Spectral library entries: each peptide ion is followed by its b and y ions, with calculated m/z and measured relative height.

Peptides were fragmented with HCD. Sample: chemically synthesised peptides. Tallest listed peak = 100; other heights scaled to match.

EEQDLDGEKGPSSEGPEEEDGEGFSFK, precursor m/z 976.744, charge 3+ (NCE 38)
147.113[58] y(1)
259.092[39] b(2)
294.181[74] y(2)
381.213[100] y(3)
387.151[10] b(3)
502.178[6] b(4)
528.282[29] y(4)
551.238[5] b(10) 2+
585.303[93] y(5)
685.791[9] y(12) 2+
686.797[4] b(13) 2+
714.346[15] y(6)
771.367[98] y(7)
787.310[5] b(7)
886.394[54] y(8)
1006.940[6] y(19) 2+
1015.437[38] y(9)
1101.469[6] b(10)
1144.479[40] y(10)
1273.522[15] y(11)
1370.575[20] y(12)
1427.596[26] y(13)

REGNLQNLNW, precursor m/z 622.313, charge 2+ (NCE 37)
205.097[29] y(1)
285.653[9] b(5) 2+
286.151[6] b(2)
319.140[19] y(2)
343.172[5] b(3)
349.683[4] b(6) 2+
406.704[5] b(7) 2+
457.215[55] b(4)
463.246[9] b(8) 2+
570.299[42] b(5)
698.358[61] b(6)
812.401[100] b(7)
925.485[25] b(8)
1039.528[40] b(9)

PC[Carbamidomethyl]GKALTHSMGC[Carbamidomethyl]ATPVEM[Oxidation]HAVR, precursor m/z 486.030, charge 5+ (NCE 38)
175.119[57] y(1)
241.645[24] y(4) 2+
258.091[41] b(2)
274.187[17] y(2)
315.112[7] b(3)
315.163[7] y(5) 2+
318.160[5] b(9) 3+
318.832[9] y(8) 3+
345.224[45] y(3)
379.684[6] y(6) 2+
429.219[28] y(7) 2+
433.221[23] b(8) 2+
443.207[17] b(4)
476.737[32] b(9) 2+
477.745[100] y(8) 2+
482.283[56] y(4)
514.244[16] b(5)
528.269[10] y(9) 2+
542.257[16] b(10) 2+
570.768[30] b(11) 2+
629.319[20] y(5)
650.783[16] b(12) 2+
728.376[7] b(7)
758.361[40] y(6)
857.430[17] y(7)
865.435[9] b(8)

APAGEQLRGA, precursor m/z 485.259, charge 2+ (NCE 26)
147.076[1] y(2)
169.097[17] b(2)
240.134[6] b(3)
297.156[2] b(4)
303.178[3] y(3)
337.185[1] y(6) 2+
365.696[1] y(7) 2+
401.214[2] y(8) 2+
412.225[3] b(8) 2+
416.262[4] y(4)
426.198[2] b(5)
440.735[2] b(9) 2+
449.741[100] y(9) 2+
544.320[7] y(5)
554.257[1] b(6)
667.341[1] b(7)
673.363[4] y(6)
730.384[26] y(7)
801.421[42] y(8)
898.474[4] y(9)

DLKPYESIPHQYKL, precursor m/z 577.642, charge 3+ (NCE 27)
132.102[12] y(1)
229.118[7] b(2)
260.197[8] y(2)
344.692[3] y(5) 2+
357.213[5] b(3)
373.690[1] b(6) 2+
393.219[64] y(6) 2+
417.206[5] b(7) 2+
423.260[4] y(3)
449.761[2] y(7) 2+
493.277[4] y(8) 2+
551.319[10] y(4)
590.803[3] b(10) 2+
617.329[2] b(5)
639.330[5] y(10) 2+
654.833[6] b(11) 2+
687.856[100] y(11) 2+
736.364[7] b(12) 2+
746.372[9] b(6)
751.904[16] y(12) 2+
785.430[73] y(6)
800.412[6] b(13) 2+
833.404[27] b(7)
946.488[11] b(8)
985.547[4] y(8)
1114.589[5] y(9)

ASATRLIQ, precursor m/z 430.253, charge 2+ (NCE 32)
147.076[61] y(1)
159.076[26] b(2)
230.114[1] b(3)
244.135[3] b(5) 2+
260.160[8] y(2)
300.677[1] b(6) 2+
331.161[1] b(4)
351.219[1] y(6) 2+
487.262[19] b(5)
529.346[10] y(4)
600.346[31] b(6)
630.393[50] y(5)
701.430[100] y(6)
713.430[28] b(7)
788.462[45] y(7)

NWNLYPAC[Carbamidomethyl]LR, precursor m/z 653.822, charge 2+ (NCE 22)
175.119[2] y(1)
288.203[1] y(2)
301.130[48] b(2)
308.665[1] y(5) 2+
390.197[1] y(6) 2+
415.172[23] b(3)
446.739[1] y(7) 2+
448.234[2] y(3)
503.761[1] y(8) 2+
519.271[2] y(4)
528.257[32] b(4)
596.800[5] y(9) 2+
616.324[100] y(5)
691.320[16] b(5)
779.387[58] y(6)
788.373[1] b(6)
859.410[1] b(7)
892.471[21] y(7)
1006.514[46] y(8)
1132.524[1] b(9)

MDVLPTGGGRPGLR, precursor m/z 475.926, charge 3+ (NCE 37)
175.119[29] y(1)
247.075[61] b(2)
346.143[19] b(3)
385.225[9] y(8) 2+
435.749[6] y(9) 2+
442.277[14] y(4)
484.275[100] y(10) 2+
540.817[31] y(11) 2+
590.352[17] y(12) 2+
647.865[20] y(13) 2+
967.543[7] y(10)

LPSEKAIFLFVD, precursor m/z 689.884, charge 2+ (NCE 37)
134.045[7] y(1)
211.144[23] b(2)
233.113[89] y(2)
298.176[4] b(3)
370.221[4] b(7) 2+
380.182[6] y(3)
427.219[12] b(4)
443.755[17] b(8) 2+
500.297[5] b(9) 2+
555.314[20] b(5)
623.366[3] b(11) 2+
626.351[54] b(6)
739.435[39] b(7)
886.503[100] b(8)
999.587[50] b(9)
1146.656[21] b(10)

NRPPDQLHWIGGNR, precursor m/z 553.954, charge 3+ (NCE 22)
271.151[15] b(2)
403.205[41] y(4)
420.217[37] y(7) 2+
476.759[6] y(8) 2+
479.746[100] b(8) 2+
516.289[58] y(5)
540.789[33] y(9) 2+
572.786[62] b(9) 2+
580.284[40] b(5)
629.328[36] b(10) 2+
657.839[5] b(11) 2+
695.355[33] y(12) 2+
702.368[76] y(6)
708.342[16] b(6)
821.426[35] b(7)
839.427[15] y(7)
958.485[9] b(8)

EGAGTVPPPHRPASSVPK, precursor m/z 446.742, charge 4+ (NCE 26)
147.113[3] y(1)
187.071[2] b(2)
244.166[16] y(2)
258.108[1] b(3)
315.130[1] b(4)
326.854[1] y(9) 3+
343.198[1] y(7) 2+
359.205[3] y(10) 3+
391.556[16] y(11) 3+
416.178[3] b(5)
421.248[1] y(8) 2+
423.907[100] y(12) 3+
452.234[1] b(14) 3+
456.930[6] y(13) 3+
489.778[5] y(9) 2+
509.619[1] y(15) 3+
515.246[4] b(6)
538.304[34] y(10) 2+
586.830[50] y(11) 2+
635.357[62] y(12) 2+
684.891[1] y(13) 2+
685.388[2] y(7)
763.926[1] y(15) 2+
1075.601[2] y(10)
1172.653[1] y(11)

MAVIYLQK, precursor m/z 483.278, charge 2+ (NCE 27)
147.113[5] y(1)
203.085[84] b(2)
275.171[13] y(2)
302.153[34] b(3)
332.705[2] y(5) 2+
382.239[6] y(6) 2+
388.255[17] y(3)
415.237[3] b(4)
551.319[58] y(4)
578.301[2] b(5)
664.403[80] y(5)
691.385[1] b(6)
763.471[100] y(6)
834.508[70] y(7)